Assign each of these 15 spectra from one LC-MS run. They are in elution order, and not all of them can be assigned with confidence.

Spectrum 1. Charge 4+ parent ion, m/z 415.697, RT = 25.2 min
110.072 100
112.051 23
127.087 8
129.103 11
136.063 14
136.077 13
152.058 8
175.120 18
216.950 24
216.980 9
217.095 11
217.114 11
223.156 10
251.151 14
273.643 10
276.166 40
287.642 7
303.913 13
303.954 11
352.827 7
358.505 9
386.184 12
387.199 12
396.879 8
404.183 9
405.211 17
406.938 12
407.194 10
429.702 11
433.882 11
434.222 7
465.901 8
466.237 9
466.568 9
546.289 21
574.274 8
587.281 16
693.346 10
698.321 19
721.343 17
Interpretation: HLEGHFHSQQ(-17.03)AETR 0.55; HLEGHFHSQ(-17.03)QAETR 0.15
These differ only in where the modification sits.
Precursor neutral mass: 1658.759 Da
Fragment annotation under the best match: 175.12 [y1] | 276.17 [y2] | 405.21 [y3] | 587.28 [y5] | 251.15 [b2] | 574.27 [b5] | 287.64 [b5(2+)] | 721.34 [b6] | 429.70 [b7(2+)] | 358.51 [b9(3+)] | 387.20 [y3-H2O] | 698.32 [y6-NH3] | 223.16 [a2] | 693.35 [a6] | 110.07 [imm H]

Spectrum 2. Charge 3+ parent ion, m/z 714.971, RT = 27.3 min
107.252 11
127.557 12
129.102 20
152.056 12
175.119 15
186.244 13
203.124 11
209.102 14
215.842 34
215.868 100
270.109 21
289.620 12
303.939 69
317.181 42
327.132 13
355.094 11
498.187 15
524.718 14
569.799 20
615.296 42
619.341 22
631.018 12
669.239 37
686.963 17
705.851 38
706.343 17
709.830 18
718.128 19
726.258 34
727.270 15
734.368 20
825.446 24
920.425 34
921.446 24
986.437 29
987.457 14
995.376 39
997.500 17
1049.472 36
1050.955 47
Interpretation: HADNC(+57.02)AGPDGVEGEN(+0.98)GGETKK 0.90
Backbone bonds with an ion: 8 of 20
Taxon: Mus musculus
Precursor neutral mass: 2141.891 Da
Fragment annotation: 619.34 [y6] | 734.37 [y7] | 920.43 [y9] | 1049.47 [y10] | 209.10 [b2] | 669.24 [b6] | 726.26 [b7] | 995.38 [b10] | 498.19 [b10(2+)] | 129.10 [y1-H2O] | 270.11 [int(GPD)]

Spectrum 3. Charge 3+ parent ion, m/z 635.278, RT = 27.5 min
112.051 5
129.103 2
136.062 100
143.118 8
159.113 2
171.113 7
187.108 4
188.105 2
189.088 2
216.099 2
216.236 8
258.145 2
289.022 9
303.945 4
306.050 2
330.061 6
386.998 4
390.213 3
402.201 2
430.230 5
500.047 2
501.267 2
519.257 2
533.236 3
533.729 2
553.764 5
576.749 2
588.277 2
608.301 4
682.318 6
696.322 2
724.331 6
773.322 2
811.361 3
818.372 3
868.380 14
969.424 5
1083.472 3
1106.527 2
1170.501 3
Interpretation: VASTGSGAS(+79.97)PGDAHQAPGEK 0.90
Backbone bonds with an ion: 6 of 19
Taxon: Mus musculus
Precursor neutral mass: 1902.812 Da
Fragment annotation: 430.23 [y4] | 501.27 [y5] | 1106.53 [y11] | 553.76 [y11(2+)] | 773.32 [y16(2+)] | 171.11 [b2] | 258.15 [b3] | 129.10 [y1-H2O] | 588.28 [y12-H3PO4(2+)] | 724.33 [y16-H3PO4(2+)] | 818.37 [y18-H3PO4(2+)] | 969.42 [b12-H3PO4] | 143.12 [a2]

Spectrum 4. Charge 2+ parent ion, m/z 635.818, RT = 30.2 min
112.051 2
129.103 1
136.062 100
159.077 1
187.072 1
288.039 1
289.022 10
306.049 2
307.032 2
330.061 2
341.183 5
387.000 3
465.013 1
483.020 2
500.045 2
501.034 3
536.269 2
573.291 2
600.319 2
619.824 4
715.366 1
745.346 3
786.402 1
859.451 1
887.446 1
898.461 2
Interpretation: QAPETDKKN(-17.03)EK 0.35
Precursor neutral mass: 1269.621 Da
Fragment annotation: 536.27 [y9(2+)] | 898.46 [b8] | 129.10 [y1-H2O]

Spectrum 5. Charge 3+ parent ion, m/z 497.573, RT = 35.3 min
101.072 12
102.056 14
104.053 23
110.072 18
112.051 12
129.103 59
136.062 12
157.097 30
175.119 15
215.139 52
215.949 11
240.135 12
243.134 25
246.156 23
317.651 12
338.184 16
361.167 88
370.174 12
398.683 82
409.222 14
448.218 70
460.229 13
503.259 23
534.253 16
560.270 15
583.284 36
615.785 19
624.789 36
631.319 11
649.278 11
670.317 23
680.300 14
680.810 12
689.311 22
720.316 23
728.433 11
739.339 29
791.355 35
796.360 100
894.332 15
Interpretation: LEEAEKAADESE(+14.02)R 0.45; LEEAEKAADE(+14.02)SER 0.45
These differ only in where the modification sits.
Precursor neutral mass: 1489.697 Da
Fragment annotation under the best match: 175.12 [y1] | 534.25 [y4] | 649.28 [y5] | 720.32 [y6] | 791.36 [y7] | 460.23 [y8(2+)] | 560.27 [y10(2+)] | 624.79 [y11(2+)] | 689.31 [y12(2+)] | 243.13 [b2] | 615.79 [y11-H2O(2+)] | 680.30 [y12-H2O(2+)] | 215.14 [a2] | 102.06 [imm E]

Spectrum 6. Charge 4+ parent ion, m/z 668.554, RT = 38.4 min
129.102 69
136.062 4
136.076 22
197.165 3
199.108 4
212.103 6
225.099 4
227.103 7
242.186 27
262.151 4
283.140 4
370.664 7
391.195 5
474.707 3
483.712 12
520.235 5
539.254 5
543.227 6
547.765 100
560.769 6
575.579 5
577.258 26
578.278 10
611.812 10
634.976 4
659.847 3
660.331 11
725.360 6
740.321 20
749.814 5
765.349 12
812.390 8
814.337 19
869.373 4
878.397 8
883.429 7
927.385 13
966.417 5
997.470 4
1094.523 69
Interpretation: RSHHLAHYRASEEEPEYGEESR with an M+2 precursor 0.90
Backbone bonds with an ion: 6 of 21
Taxon: Mus musculus
Precursor neutral mass: 2670.187 Da (M+2 peak)
Fragment annotation: 262.15 [y2] | 391.20 [y3] | 520.24 [y4] | 577.26 [y5] | 740.32 [y6] | 370.66 [y6(2+)] | 966.42 [y8] | 483.71 [y8(2+)] | 474.71 [y8-H2O(2+)] | 136.08 [imm Y]

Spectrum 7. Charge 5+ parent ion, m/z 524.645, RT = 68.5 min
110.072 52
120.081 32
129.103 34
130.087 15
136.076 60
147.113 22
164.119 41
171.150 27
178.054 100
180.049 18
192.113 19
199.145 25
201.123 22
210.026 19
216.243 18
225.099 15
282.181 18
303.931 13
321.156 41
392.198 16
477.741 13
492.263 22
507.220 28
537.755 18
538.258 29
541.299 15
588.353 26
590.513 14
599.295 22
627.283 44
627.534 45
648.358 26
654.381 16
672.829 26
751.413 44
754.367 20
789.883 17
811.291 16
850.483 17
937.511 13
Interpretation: IFRYEN(+0.98)GC(+57.02)AYFHEEEREGLAK 0.90
Backbone bonds with an ion: 5 of 20
Taxon: Mus musculus
Precursor neutral mass: 2618.189 Da
Fragment annotation: 147.11 [y1] | 599.30 [y10(2+)] | 672.83 [y11(2+)] | 754.37 [y12(2+)] | 789.88 [y13(2+)] | 129.10 [y1-H2O] | 130.09 [y1-NH3] | 201.12 [y2-NH3] | 110.07 [imm H] | 120.08 [imm F] | 136.08 [imm Y]

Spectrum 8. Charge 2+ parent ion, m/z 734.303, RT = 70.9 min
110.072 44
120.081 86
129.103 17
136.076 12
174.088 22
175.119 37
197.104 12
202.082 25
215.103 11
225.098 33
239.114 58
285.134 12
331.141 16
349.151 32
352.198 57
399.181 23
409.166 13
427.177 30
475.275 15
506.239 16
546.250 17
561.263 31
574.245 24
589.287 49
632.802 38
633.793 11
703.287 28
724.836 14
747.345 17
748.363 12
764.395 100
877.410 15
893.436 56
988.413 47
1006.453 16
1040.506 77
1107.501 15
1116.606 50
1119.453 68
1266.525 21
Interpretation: NSFMN(-17.03)GSWGAEER 0.70
Precursor neutral mass: 1466.591 Da
Fragment annotation: 175.12 [y1] | 561.26 [y5] | 747.35 [y6] | 988.41 [y9] | 1119.45 [y10] | 1266.53 [y11] | 202.08 [b2] | 349.15 [b3] | 331.14 [b3-H2O] | 174.09 [a2] | 120.08 [imm F]

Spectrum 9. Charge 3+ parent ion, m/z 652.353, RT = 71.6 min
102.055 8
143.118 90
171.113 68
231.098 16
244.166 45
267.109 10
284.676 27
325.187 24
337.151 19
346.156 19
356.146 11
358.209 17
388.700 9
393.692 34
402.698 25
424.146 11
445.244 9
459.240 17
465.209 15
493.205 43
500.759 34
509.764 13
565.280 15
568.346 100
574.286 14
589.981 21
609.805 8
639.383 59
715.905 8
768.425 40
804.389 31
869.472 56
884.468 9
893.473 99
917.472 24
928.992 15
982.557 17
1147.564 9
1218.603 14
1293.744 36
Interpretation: unassigned
Precursor neutral mass: 1954.037 Da

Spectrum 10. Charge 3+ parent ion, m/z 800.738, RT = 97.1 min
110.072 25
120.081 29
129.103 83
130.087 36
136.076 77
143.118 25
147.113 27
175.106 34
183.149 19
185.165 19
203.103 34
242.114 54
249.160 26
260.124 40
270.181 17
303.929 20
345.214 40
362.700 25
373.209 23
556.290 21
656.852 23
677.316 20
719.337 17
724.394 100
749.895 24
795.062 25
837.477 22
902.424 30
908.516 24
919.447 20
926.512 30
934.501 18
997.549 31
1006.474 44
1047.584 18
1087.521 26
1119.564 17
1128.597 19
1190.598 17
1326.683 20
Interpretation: KVNESTQN(+0.98)WHQLENIGNFIK 0.55; KVN(+0.98)ESTQNWHQLENIGNFIK 0.25
These differ only in where the modification sits.
Taxon: Mus musculus
Precursor neutral mass: 2399.192 Da
Fragment annotation under the best match: 147.11 [y1] | 934.50 [y8] | 1047.58 [y9] | 656.85 [y11(2+)] | 749.90 [y12(2+)] | 902.42 [b8] | 677.32 [b11(2+)] | 129.10 [y1-H2O] | 130.09 [y1-NH3] | 795.06 [parent-NH3(3+)] | 110.07 [imm H] | 120.08 [imm F]

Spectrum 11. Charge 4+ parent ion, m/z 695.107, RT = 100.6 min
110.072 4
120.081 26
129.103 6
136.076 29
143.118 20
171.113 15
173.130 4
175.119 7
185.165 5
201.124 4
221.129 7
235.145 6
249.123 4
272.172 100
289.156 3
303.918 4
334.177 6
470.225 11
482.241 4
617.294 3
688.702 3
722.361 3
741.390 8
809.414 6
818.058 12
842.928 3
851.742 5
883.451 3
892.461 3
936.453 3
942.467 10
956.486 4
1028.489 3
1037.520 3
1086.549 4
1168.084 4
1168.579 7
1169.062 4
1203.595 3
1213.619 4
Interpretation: VAYVQLAHGQTFTFPDLFPEKDPR with an M+1 precursor 0.70; VAYVQ(+0.98)LAHGQTFTFPDLFPEKDPR 0.10; VAYVQLAHGQ(+0.98)TFTFPDLFPEKDPR 0.10
Taxon: Mus musculus
Precursor neutral mass: 2776.399 Da (M+1 peak)
Fragment annotation under the best match: 175.12 [y1] | 272.17 [y2] | 741.39 [y6] | 1213.62 [y10] | 171.11 [b2] | 334.18 [b3] | 722.36 [y12-H2O(2+)] | 143.12 [a2] | 221.13 [int(TF-CO)] | 249.12 [int(TF)] | 470.23 [int(PEKD)] | 110.07 [imm H] | 120.08 [imm F] | 136.08 [imm Y]

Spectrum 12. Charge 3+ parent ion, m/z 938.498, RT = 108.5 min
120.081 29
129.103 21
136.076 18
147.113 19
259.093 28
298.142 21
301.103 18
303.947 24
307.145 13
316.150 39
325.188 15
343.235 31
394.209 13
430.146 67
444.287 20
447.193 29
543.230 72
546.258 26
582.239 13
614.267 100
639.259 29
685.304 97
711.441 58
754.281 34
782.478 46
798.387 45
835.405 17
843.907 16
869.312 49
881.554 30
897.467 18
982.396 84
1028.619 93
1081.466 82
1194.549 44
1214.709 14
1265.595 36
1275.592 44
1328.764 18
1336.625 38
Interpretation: DSLMVLSDKN(+0.98)GNPLNSVFVAPAVTPVK 0.75; DSLMVLSDKNGN(+0.98)PLNSVFVAPAVTPVK 0.15
These differ only in where the modification sits.
Taxon: Mus musculus
Precursor neutral mass: 2812.472 Da
Fragment annotation under the best match: 147.11 [y1] | 343.24 [y3] | 444.29 [y4] | 711.44 [y7] | 782.48 [y8] | 881.55 [y9] | 1028.62 [y10] | 1214.71 [y12] | 1328.76 [y13] | 316.15 [b3] | 447.19 [b4] | 546.26 [b5] | 1275.59 [b12] | 843.91 [b16(2+)] | 129.10 [y1-H2O] | 298.14 [b3-H2O] | 325.19 [int(NPL)] | 120.08 [imm F]

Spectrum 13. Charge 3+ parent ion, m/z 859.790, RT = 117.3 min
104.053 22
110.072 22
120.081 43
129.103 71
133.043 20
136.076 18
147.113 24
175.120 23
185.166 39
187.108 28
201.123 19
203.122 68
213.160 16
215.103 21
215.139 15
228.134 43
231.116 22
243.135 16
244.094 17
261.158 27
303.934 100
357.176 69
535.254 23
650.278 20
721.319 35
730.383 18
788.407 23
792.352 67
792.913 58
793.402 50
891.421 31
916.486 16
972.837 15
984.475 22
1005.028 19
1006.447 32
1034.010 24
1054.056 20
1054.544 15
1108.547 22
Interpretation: INEIVYFLPFC(+57.02)HSELIQLVNK with an M+1 precursor 0.55; INEIVYFLPFC(+57.02)HSELIQ(+0.98)LVNK 0.10; INEIVYFLPFC(+57.02)HSELIQLVN(+0.98)K 0.10
Precursor neutral mass: 2576.348 Da (M+1 peak)
Fragment annotation under the best match: 147.11 [y1] | 261.16 [y2] | 792.91 [y13(2+)] | 1054.06 [y17(2+)] | 228.13 [b2] | 357.18 [b3] | 129.10 [y1-H2O] | 110.07 [imm H] | 120.08 [imm F] | 133.04 [imm C(cam)] | 136.08 [imm Y]

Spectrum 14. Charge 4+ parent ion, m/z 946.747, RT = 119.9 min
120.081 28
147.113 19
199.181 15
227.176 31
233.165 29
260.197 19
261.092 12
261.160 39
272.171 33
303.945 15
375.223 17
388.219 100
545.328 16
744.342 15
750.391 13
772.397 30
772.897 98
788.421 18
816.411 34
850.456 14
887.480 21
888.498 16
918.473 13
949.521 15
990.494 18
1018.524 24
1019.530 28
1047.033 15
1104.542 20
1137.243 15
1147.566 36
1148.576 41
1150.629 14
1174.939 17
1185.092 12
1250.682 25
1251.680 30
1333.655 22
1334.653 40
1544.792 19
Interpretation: LFIVDARPAMAATSFVLMTTFPNKELADENQTLK with an M+1 precursor 0.60
Precursor neutral mass: 3782.959 Da (M+1 peak)
Fragment annotation: 147.11 [y1] | 260.20 [y2] | 750.39 [y13(2+)] | 990.49 [y17(2+)] | 1047.03 [y18(2+)] | 1137.24 [y31(3+)] | 1174.94 [y32(3+)] | 261.16 [b2] | 233.17 [a2] | 120.08 [imm F]

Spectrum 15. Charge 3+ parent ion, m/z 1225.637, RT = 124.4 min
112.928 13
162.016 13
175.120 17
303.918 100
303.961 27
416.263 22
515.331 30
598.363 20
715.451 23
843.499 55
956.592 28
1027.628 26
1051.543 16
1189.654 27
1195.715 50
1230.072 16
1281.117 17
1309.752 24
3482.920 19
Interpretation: EKYTLEQALLSASQEIEMNADNPAAIQTVVLQR with an M+1 precursor 0.85
Backbone bonds with an ion: 10 of 32
Taxon: Mus musculus
Precursor neutral mass: 3673.889 Da (M+1 peak)
Fragment annotation: 175.12 [y1] | 416.26 [y3] | 515.33 [y4] | 715.45 [y6] | 843.50 [y7] | 956.59 [y8] | 1027.63 [y9] | 1195.72 [y11] | 598.36 [y11(2+)] | 1309.75 [y12] | 1189.65 [b10]

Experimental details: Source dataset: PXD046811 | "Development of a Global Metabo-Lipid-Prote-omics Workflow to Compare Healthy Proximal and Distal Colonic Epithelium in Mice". Sample species: Mus musculus. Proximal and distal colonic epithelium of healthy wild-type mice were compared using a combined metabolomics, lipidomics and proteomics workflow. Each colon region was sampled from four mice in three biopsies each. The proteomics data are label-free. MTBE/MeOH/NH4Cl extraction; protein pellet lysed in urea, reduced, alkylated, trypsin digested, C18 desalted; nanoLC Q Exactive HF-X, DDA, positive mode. Sample details: genotype: wild type; health: healthy. The sample was digested using trypsin. MS instrument: Q Exactive HF-X | fragmentation: HCD.